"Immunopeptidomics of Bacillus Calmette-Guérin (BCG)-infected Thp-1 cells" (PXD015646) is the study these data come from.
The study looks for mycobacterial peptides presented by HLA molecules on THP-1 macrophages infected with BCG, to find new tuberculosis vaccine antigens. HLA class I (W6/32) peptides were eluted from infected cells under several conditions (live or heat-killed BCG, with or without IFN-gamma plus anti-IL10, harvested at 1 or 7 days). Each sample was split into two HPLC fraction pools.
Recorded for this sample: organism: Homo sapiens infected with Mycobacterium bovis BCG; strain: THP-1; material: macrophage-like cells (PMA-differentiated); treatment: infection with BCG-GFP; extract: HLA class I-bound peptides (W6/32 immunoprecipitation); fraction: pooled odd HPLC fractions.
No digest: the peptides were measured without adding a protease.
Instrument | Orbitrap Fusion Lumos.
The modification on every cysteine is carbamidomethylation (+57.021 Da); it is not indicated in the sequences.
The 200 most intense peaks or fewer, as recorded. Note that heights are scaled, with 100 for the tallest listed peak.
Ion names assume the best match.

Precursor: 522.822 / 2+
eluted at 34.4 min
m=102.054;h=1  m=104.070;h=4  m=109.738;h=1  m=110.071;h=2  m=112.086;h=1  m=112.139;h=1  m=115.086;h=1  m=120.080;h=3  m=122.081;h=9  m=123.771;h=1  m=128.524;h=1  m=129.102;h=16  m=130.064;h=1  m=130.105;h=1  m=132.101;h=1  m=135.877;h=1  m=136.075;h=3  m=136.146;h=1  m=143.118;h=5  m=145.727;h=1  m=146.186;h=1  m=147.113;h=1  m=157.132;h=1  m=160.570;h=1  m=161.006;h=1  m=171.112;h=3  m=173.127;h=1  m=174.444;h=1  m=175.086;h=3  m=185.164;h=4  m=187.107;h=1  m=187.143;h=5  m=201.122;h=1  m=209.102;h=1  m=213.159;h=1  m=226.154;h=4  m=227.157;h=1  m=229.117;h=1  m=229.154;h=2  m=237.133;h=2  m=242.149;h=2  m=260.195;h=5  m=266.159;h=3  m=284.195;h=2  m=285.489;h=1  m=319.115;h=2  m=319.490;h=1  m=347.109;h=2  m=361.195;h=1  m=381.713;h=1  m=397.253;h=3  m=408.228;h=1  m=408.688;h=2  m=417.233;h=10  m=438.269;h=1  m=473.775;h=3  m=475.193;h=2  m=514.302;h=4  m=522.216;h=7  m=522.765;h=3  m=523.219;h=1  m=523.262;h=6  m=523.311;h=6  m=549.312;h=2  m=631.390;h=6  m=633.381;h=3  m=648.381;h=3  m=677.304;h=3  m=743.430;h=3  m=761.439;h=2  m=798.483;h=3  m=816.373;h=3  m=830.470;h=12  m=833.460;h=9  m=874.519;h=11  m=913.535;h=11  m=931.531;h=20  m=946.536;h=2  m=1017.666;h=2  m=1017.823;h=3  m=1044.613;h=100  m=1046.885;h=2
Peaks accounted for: [(132.101, "y1"), (260.195, "y2"), (397.253, "y3"), (633.381, "y5"), (761.439, "y6"), (874.519, "y7"), (171.112, "b2"), (284.195, "b3"), (549.312, "b5"), (648.381, "b6"), (913.535, "b8"), (143.118, "a2"), (514.302, "prec-NH3++"), (110.071, "imm H")]
Rank 1: GLLQHVHKI (99%)
Mods: none; Intensity explained: 16%; Bonds covered: 7 of 8; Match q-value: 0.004; Observed mass: 1043.629 Da; Residues whose order the peaks leave open: G1-L2